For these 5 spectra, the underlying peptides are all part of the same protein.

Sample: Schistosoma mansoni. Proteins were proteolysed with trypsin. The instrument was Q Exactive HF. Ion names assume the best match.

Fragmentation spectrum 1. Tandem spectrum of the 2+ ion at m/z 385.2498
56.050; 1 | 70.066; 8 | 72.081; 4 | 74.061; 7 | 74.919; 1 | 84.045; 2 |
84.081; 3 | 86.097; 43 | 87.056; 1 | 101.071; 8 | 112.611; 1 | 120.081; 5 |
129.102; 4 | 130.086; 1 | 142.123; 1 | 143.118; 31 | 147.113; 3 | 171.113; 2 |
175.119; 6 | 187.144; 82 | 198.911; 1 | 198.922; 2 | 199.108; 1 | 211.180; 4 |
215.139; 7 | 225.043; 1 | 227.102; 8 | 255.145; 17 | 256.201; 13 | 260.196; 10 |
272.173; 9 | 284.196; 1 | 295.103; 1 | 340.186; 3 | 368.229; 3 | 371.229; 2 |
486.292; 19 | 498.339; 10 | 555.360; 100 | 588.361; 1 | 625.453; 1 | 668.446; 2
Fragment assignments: y1 +R = 175.119 | y2 +P = 272.173 | y4 +LI = 498.339 | y5 +G = 555.360 | y6 +L = 668.446 | b2 +TL = 215.139 | y2-NH3 = 255.145 | y3-NH3 = 368.229 | a1 = 74.061 | a2 = 187.144 | int(LG-CO) = 143.118 | int(LG) = 171.113 | int(LGL) = 284.196 | Imm-P = 70.066 | Imm-L/I = 86.097
Proposed peptides:
1. TLGLIPR: probable, 95%

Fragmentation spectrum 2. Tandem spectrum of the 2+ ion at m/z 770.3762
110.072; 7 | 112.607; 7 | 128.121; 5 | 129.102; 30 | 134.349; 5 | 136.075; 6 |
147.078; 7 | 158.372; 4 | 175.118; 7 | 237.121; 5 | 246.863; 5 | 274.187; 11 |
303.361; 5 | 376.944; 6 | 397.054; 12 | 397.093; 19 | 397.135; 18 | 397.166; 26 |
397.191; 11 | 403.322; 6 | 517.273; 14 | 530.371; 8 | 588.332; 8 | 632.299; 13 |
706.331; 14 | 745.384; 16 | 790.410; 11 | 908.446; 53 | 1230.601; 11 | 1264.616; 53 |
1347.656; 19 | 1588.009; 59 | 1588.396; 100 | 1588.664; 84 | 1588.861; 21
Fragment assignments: y1 +R = 175.118 | y2 +V = 274.187 | y4 +NE = 517.273 | y6 +ID = 745.384 | y10 = 1264.616 | y11++ +M[+15.9949] = 706.331 | b5 = 632.299 | b7 +YI = 908.446 | y11-CH4SO = 1347.656 | Imm-Y = 136.075
Proposed peptides:
1. KM[+15.9949]DQIYIDNEVR: secure, 99%

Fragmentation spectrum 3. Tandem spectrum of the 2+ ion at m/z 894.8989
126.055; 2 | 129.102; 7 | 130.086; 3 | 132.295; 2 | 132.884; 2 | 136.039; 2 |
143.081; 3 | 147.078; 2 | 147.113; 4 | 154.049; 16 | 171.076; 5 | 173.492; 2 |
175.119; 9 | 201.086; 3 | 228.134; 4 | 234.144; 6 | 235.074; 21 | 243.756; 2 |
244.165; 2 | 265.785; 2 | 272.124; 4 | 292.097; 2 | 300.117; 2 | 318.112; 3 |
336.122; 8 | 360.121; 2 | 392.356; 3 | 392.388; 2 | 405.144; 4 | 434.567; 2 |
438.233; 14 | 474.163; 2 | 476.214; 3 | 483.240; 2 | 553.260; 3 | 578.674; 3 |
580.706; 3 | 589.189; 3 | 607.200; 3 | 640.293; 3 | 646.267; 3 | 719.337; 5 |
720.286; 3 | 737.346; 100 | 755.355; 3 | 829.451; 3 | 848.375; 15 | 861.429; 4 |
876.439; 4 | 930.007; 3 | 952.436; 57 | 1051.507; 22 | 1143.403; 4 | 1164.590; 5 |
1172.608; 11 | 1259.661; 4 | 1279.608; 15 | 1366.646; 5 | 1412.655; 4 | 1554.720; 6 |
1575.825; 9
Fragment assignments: y1 +K = 147.113 | y2 +S = 234.144 | y4 +GF = 438.233 | y5 +D = 553.260 | y6 +S = 640.293 | y7 +P = 737.346 | y9 +SQ = 952.436 | y10 +V = 1051.507 | y11 +L = 1164.590 | y12 +D = 1279.608 | y13 +S = 1366.646 | y15 +TS = 1554.720 | b2 +SM[+15.9949] = 235.074 | b3 +T = 336.122 | y1-H2O = 129.102 | y1-NH3 = 130.086 | y7-H2O = 719.337 | y8-NH3 = 848.375 | b2-CH4SO = 171.076 | b3-CH4SO = 272.124 | b3-H2O = 318.112 | b4-H2O = 405.144 | b6-H2O = 607.200 | b7-H2O = 720.286 | int(PSD) = 300.117
Proposed peptides:
1. SM[+15.9949]TSSDLVSQPSDGFSK: secure, 99%

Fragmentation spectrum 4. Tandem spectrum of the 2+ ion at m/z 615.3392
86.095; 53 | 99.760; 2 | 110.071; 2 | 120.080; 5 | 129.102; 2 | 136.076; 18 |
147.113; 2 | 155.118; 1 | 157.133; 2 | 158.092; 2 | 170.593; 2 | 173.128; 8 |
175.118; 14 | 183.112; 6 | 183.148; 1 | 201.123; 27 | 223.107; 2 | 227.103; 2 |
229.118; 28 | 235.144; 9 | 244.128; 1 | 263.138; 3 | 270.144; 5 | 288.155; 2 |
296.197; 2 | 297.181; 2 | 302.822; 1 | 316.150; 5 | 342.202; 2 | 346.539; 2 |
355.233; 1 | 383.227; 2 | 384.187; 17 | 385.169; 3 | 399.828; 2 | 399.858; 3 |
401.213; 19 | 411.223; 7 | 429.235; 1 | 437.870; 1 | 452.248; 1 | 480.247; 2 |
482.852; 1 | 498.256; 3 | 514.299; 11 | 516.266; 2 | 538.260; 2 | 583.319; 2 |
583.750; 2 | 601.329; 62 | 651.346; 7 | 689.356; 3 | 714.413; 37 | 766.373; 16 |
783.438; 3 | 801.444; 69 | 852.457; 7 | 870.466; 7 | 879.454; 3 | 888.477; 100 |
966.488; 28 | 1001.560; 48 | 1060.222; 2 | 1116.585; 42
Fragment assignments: y1 +R = 175.118 | y3 +PE = 401.213 | y4 +L = 514.299 | y5 +S = 601.329 | y6 +L = 714.413 | y7 +S = 801.444 | y8 +S = 888.477 | y9 +L = 1001.560 | y10 +D = 1116.585 | b2 +ID = 229.118 | b3 +L = 342.202 | b4 +S = 429.235 | b5 +S = 516.266 | y1-NH3 = 158.092 | y3-NH3 = 384.187 | y5-H2O = 583.319 | y7-H2O = 783.438 | y8-H2O = 870.466 | b4-H2O = 411.223 | b5-H2O = 498.256 | a2 = 201.123 | int(PE) = 227.103 | int(LSS-H2O) = 270.144 | int(LSS) = 288.155 | int(DLS) = 316.150 | Imm-L/I = 86.095
Proposed peptides:
1. IDLSSLSLPER: secure, 99%
Probable second peptide in the scan: VYSIDIFESR, charge 2, m/z 614.81; its peaks: b2 = 263.138 | y4 = 538.260 | y5 = 651.346 | y6 = 766.373 | y7 = 879.454 | y8 = 966.488

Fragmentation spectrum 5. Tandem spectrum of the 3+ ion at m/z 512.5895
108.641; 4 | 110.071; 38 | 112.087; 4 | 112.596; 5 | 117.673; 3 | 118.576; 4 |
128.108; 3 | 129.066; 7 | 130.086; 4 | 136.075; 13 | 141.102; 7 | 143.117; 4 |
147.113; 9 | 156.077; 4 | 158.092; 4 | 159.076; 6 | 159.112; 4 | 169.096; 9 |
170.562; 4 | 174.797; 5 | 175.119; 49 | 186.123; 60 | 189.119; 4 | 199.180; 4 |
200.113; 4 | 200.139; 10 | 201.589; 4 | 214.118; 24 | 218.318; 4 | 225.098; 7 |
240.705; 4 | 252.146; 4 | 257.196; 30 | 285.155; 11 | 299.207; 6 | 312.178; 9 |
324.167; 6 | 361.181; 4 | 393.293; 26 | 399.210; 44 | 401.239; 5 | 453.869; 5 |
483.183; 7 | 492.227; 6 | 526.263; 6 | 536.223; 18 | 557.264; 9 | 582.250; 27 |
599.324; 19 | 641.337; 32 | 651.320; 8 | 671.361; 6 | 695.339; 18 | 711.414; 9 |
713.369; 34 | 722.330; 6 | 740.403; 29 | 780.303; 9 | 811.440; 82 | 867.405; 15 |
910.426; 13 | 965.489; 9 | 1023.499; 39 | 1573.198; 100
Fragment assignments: y1 +R = 175.119 | y2 +H = 312.178 | y3 +S = 399.210 | y5 +SL = 599.324 | y6 +N = 713.369 | b3 +VSH = 324.167 | b5 +EE = 582.250 | b6 +L = 695.339 | y1-NH3 = 158.092 | b2-H2O = 169.096 | a2 = 159.112 | int(SHEE) = 483.183 | Imm-H = 110.071 | Imm-R-NH3 = 112.087
Proposed peptides:
1. VSHEELQNSLSHR: secure, 99%
Probable second peptide in the scan: NVAVSEIHR, charge 2, m/z 512.78; its peaks: b2 = 214.118 | b3 = 285.155 | y5 = 641.337 | y6 = 740.403 | y7 = 811.440

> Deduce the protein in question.
Large ribosomal subunit protein eL6 (A0A5K4FBP0).

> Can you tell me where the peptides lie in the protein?
TLGLIPR (61-67), SMTSSDLVSQPSDGFSK (1045-1061), VSHEELQNSLSHR (1135-1147), IDLSSLSLPER (1330-1340), KMDQIYIDNEVR (1387-1398).

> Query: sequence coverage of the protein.
The protein has 1431 residues and they cover 60 of them (4%).